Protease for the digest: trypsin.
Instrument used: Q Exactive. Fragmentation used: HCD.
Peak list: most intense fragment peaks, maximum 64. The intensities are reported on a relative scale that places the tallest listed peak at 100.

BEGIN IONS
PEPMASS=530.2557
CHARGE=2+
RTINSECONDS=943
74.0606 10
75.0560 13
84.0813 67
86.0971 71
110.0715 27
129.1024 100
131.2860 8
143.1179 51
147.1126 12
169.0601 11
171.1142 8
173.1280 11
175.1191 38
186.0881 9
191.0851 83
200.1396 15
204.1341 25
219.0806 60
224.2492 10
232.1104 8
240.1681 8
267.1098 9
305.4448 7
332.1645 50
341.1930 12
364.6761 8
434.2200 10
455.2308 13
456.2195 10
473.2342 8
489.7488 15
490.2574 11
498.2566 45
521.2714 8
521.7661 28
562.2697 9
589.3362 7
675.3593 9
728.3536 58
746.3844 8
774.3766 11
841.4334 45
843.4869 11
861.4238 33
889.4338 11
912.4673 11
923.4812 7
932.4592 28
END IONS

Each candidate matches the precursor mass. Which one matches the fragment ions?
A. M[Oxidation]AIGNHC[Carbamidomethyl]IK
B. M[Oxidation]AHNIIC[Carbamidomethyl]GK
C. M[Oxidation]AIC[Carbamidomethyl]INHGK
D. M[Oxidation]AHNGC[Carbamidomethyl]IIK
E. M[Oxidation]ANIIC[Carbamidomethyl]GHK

C, i.e. M[Oxidation]AIC[Carbamidomethyl]INHGK. Matched b and y ions stand at 7 for A, 5 for B, 10 for C, 4 for D and 5 for E.

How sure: 99%
Ions assigned: 84.0813 -> imm(K-NH3), 86.0971 -> imm(L/I), 110.0715 -> imm(H), 129.1024 -> y1-H2O+, 147.1126 -> y1+, 191.0851 -> a2+, 204.1341 -> y2+, 219.0806 -> b2+, 332.1645 -> b3+, 341.1930 -> y3+, 364.6761 -> y6++, 455.2308 -> y4+, 498.2566 -> precursor-CH4SO++, 728.3536 -> y6+, 841.4334 -> y7+, 912.4673 -> y8+
Probably mixed in: KADALQVC[Carbamidomethyl]R, charge 2, m/z 530.78; its peaks: 175.1191 -> y1+, 200.1396 -> b2+, 434.2200 -> y3+, 675.3593 -> y5+, 861.4238 -> y7+, 932.4592 -> y8+